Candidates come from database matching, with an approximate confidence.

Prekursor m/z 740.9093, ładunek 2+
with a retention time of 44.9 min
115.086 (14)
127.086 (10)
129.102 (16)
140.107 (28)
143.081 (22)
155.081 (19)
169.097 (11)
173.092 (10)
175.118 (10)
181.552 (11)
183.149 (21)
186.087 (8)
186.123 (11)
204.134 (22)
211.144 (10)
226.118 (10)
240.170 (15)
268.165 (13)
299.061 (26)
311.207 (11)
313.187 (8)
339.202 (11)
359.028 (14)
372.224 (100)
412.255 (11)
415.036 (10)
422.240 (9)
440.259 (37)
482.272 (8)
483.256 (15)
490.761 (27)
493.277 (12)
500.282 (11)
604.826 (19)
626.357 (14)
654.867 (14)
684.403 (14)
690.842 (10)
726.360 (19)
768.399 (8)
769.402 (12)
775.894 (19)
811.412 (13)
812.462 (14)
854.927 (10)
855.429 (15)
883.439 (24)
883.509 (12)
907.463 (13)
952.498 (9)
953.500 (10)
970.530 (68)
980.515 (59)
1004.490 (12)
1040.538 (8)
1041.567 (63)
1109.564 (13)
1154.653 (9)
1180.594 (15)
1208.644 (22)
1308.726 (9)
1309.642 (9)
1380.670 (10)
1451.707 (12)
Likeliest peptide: TAGPIASAQK[Propionyl]QPAGK (high, 90%)
Molecular formula: C64H109N19O21
Mass error: -0.3 ppm
Cleavages seen: 10 of 14
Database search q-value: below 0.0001
Protein match: Microtubule-associated protein 4 (MAP4, P27816)
Organism: Homo sapiens
Measured neutral mass: 1479.804 Da
Order not fixed by the main ion series: T1-A2, S7-A8, P12-A13, G14-K15
Peaks accounted for:
y4: 372.224
y9: 970.530
y10: 1041.567
y2: 204.134
b2-H2O: 155.081
y1-H2O: 129.102
y5-NH3: 483.256
y7: 812.462
y12++: 626.357
y13++: 654.867
y6: 684.403
int(GPI): 268.165
b6-H2O: 493.277
int(AGPI): 339.202
y2-H2O: 186.123
y5: 500.282
int(AGP): 226.118
b2: 173.092
y9-NH3: 953.500
b5-H2O: 422.240
y13: 1308.726
y11: 1154.653

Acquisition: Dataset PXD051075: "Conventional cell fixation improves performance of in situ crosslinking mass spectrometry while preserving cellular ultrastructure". Organisms in this study: Escherichia coli and Homo sapiens. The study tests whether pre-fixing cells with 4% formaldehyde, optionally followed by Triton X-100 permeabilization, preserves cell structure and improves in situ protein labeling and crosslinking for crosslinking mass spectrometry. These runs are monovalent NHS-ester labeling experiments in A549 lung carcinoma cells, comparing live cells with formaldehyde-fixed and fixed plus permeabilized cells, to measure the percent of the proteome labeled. Recorded for this sample: strain: A549; material: cells; treatment: no fixation; dose: 1 mM labeling reagent; time: 30 min labeling; medium: Ham's F-12K with 10% FBS. The proteins were cleaved with trypsin. The fragmentation method was HCD, and the measurements were made on Orbitrap Eclipse.